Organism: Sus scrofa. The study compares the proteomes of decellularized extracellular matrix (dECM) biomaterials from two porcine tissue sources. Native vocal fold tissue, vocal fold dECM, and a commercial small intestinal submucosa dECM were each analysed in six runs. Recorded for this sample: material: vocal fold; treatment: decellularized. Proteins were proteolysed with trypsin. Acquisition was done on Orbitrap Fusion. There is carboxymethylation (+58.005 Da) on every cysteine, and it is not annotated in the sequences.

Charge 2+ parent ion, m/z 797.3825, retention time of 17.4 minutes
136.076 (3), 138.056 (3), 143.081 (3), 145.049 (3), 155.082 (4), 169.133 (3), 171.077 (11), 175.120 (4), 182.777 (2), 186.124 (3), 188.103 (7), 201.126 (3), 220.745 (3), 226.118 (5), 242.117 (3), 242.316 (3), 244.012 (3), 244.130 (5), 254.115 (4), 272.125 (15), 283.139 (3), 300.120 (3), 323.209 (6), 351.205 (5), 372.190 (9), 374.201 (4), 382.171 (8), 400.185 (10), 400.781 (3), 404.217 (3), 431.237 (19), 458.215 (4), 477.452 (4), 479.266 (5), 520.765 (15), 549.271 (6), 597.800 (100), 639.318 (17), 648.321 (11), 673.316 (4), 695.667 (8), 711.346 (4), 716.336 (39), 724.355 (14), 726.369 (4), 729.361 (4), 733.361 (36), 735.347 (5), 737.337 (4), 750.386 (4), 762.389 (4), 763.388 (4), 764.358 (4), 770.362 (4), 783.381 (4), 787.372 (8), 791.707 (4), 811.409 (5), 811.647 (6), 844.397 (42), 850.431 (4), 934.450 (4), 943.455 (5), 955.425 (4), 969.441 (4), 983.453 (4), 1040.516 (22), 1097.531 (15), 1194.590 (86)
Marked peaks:
  175.120 y1
  431.237 y4
  716.336 y7
  787.372 y8
  844.397 y9
  943.455 y10
  1040.516 y11
  520.765 y11(2+)
  1097.531 y12
  549.271 y12(2+)
  1194.590 y13
  597.800 y13(2+)
  648.321 y14(2+)
  733.361 y16(2+)
  242.117 b3
  400.185 b5
  750.386 b9
  639.318 y14-18(2+)
  724.355 y16-18(2+)
  382.171 b5-18
  372.190 a5
  143.081 int P[+15.9949]G-28
  155.082 int PG
  171.077 int P[+15.9949]G
  254.115 int P[+15.9949]GT-18
  272.125 int P[+15.9949]GT
  351.205 int PGPV
  479.266 int PGPVGA
Potential peptides: {"GAP[+15.9949]GTPGPVGAP[+15.9949]GDAGQR": "moderate"}
Measured neutral mass: 1592.750 Da